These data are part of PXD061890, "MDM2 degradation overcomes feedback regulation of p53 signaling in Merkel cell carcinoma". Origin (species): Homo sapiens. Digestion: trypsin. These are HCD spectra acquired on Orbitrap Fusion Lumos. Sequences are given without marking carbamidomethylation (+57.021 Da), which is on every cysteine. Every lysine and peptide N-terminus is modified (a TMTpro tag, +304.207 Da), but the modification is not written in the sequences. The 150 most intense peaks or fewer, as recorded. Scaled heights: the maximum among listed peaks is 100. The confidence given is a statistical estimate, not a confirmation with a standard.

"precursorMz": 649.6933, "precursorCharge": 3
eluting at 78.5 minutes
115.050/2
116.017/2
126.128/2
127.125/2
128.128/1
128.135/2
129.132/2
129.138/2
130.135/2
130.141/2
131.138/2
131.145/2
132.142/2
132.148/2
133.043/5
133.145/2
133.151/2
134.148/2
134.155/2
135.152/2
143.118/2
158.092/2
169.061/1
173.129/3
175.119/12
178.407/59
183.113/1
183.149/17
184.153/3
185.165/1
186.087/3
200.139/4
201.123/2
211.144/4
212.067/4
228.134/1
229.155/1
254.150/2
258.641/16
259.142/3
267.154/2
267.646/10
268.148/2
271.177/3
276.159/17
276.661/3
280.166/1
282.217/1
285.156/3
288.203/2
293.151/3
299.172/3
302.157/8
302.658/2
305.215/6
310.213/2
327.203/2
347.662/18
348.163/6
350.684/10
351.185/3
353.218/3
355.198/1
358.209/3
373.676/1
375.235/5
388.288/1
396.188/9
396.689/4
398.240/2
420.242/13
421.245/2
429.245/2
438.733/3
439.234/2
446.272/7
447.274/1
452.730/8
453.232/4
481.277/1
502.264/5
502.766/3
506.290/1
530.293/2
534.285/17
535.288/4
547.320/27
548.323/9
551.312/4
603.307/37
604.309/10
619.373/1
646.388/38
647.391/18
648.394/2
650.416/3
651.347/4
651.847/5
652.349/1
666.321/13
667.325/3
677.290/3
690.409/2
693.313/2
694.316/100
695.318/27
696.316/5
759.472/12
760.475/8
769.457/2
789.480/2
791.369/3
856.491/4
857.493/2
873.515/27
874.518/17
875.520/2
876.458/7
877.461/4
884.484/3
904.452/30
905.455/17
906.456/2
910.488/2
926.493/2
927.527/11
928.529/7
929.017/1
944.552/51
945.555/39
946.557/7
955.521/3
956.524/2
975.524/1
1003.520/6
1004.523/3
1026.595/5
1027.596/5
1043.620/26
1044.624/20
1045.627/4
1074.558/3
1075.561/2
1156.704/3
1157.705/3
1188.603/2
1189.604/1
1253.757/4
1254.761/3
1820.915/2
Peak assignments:
ion	m/z
y1	175.119
y2	288.203
y3	375.235
y4	446.272
y5	547.320
y6	646.388
y7	759.472
y8	873.515
y9	944.552
y10	1043.620
y11	1156.704
y12	1253.757
b1	420.242
b2	534.285
b3	694.316
b4	791.369
b5	904.452
b6	1003.520
b7	1074.558
b8	1188.603
y1-NH3	158.092
y2-NH3	271.177
y3-NH3	358.209
y4-NH3	429.245
y5-NH3	530.293
y8-NH3	856.491
y9-NH3	927.527
y10-NH3	1026.595
b3-NH3	677.290
a2	506.290
a3	666.321
a5	876.458
a6	975.524
int VT-CO	173.129
int VT-H2O	183.113
int PL-CO	183.149
int AN	186.087
int NL-CO	200.139
int VT	201.123
int PL	211.144
int NL	228.134
int VAN	285.156
int ANL	299.172
int PLV	310.213
int NLV	327.203
int LVAN	398.240
immonium C(cam)	133.043
intact tag	305.215
reporter ion	126.128
reporter ion	127.125
reporter ion	128.128
reporter ion	128.135
reporter ion	129.132
reporter ion	129.138
reporter ion	130.135
reporter ion	130.141
reporter ion	131.138
reporter ion	131.145
reporter ion	132.142
reporter ion	132.148
reporter ion	133.145
reporter ion	133.151
reporter ion	134.148
reporter ion	134.155
reporter ion	135.152
int PL-CO+i	184.153
b1+i	421.245
y4+i	447.274
b2+i	535.288
y5+i	548.323
y6+i	647.391
y6+2i	648.394
a3+i	667.325
b3+i	695.318
b3+2i	696.316
y7+i	760.475
y8-NH3+i	857.493
y8+i	874.518
y8+2i	875.520
a5+i	877.461
b5+i	905.455
b5+2i	906.456
y9-NH3+i	928.529
y9+i	945.555
y9+2i	946.557
b6+i	1004.523
y10-NH3+i	1027.596
y10+i	1044.624
y10+2i	1045.627
b7+i	1075.561
y11+i	1157.705
b8+i	1189.604
y12+i	1254.761
Suggested sequence: DNCPLVANLVTASLR
Match probability: 99%
Mods: only the fixed ones | Formula: C77[13C]7H144N22[15N]2O26S | Monoisotopic mass: 1946.0580 Da | Mass error: +0.0 ppm | Backbone bonds with an ion: 14 of 14 | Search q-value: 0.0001 | Protein's organism: Homo sapiens | Precursor neutral mass: 1946.058 Da